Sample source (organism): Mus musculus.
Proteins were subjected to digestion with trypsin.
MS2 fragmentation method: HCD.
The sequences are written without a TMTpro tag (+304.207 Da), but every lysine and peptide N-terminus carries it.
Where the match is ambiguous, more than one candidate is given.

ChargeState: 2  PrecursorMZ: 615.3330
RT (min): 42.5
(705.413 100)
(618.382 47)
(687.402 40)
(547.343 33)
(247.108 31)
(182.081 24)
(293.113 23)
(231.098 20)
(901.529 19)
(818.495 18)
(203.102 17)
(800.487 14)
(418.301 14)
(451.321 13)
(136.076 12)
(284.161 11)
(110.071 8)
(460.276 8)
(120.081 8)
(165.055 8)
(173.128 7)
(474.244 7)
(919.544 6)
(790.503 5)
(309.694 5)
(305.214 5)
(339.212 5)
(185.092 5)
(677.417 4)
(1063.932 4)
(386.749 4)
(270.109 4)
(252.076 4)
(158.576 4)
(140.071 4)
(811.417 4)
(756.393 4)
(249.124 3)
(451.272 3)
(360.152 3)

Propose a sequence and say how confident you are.
LEASITEY
Chance of being right: 99%
Close rivals: none

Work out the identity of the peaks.
b4 705.41, b3 618.38, b4-H2O 687.40, b2 547.34, y1 182.08, y2-H2O 293.11, internal TE 231.10, b6-H2O 901.53, b5 818.50, internal TE-CO 203.10, b5-H2O 800.49, b1 418.30, Y immonium 136.08, b6 919.54, a5 790.50, tag ion 305.21, a4 677.42

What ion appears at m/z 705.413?
Identity of m/z 705.413: b4 - the first 4 residues (LEAS), charge 1+.

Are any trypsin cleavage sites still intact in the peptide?
Zero.

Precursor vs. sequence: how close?
The theoretical value, m/z 615.3329, yields a relative error of +0.2 ppm.